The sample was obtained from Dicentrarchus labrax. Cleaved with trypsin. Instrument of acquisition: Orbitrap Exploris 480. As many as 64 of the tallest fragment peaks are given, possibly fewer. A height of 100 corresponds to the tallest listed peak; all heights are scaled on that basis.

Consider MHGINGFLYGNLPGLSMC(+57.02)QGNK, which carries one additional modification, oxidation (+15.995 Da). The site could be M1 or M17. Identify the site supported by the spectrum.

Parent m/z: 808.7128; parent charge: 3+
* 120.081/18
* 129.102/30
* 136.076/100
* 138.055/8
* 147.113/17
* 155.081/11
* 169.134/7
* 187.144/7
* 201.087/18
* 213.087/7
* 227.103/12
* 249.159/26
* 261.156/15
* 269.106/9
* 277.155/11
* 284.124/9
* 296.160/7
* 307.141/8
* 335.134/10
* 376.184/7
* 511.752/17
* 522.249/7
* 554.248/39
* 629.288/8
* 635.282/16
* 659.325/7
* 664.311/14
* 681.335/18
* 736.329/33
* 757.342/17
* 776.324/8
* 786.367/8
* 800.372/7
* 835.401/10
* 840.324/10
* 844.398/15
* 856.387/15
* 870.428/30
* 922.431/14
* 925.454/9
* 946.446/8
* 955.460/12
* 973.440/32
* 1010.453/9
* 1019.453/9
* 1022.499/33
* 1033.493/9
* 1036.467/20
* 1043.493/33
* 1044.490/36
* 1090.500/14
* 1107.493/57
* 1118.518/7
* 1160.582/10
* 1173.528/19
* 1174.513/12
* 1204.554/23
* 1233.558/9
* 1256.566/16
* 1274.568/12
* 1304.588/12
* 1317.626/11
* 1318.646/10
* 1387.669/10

Result: site M17, MHGINGFLYGNLPGLSM(+15.99)C(+57.02)QGNK. Ion(s) y10²⁺ at 554.248, b8 at 870.428 and y10 at 1107.493: match for M17, no match for M1.

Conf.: 99%
Explained peaks: 120.08 = imm F, 129.10 = y1-H2O, 136.08 = imm Y, 147.11 = y1, 261.16 = y2, 269.11 = b2, 335.13 = internal-YGN, 522.25 = y10-CH4SO²⁺, 554.25 = y10²⁺, 659.33 = b12²⁺, 757.34 = b7, 840.32 = y7, 870.43 = b8, 946.45 = y9-CH4SO, 1010.45 = y9, 1033.49 = b9, 1043.49 = y10-CH4SO, 1044.49 = y10-CH4SO M+1, 1090.50 = b10, 1107.49 = y10, 1204.55 = b11, 1317.63 = b12
Probable second peptide in the scan: RFVYDYEAETLNSVTGAMDNK [z=3] - 376.18 = y3, 635.28 = y6, 681.34 = b5, 736.33 = y7, 835.40 = y8, 844.40 = b6, 922.43 = y9, 973.44 = b7, 1036.47 = y10, 1274.57 = b10